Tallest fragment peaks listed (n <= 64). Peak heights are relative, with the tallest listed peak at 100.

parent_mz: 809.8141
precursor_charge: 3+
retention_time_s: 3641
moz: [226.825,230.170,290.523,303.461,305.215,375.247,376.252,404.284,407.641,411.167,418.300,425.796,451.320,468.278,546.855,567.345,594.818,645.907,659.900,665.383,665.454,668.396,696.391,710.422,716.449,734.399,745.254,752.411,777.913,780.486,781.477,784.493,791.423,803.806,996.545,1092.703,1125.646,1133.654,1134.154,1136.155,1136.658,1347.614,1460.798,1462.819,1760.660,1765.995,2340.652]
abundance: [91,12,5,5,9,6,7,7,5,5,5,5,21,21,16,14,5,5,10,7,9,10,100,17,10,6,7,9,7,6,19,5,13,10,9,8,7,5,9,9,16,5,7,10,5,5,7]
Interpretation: [TMTpro]-LK[TMTpro]NQPELSEDTIK[TMTpro]
Match probability: 0.99
Mass error: +0.1 ppm
Matched intensity: 20%
Bonds covered: 8 of 12
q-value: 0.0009
Measured neutral mass: 2426.420 Da
Fragment annotation:
mz,ion
451.320,y(1)
546.855,b(4)++
659.900,b(6)++
716.449,b(7)++
803.806,p-H2O+++
305.215,tag ion
996.545,y(6)
665.454,y(3)
1092.703,b(4)
780.486,y(4)
418.300,b(1)
425.796,b(2)++

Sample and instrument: Protein cleavage by trypsin. Instrument = Orbitrap Fusion Lumos.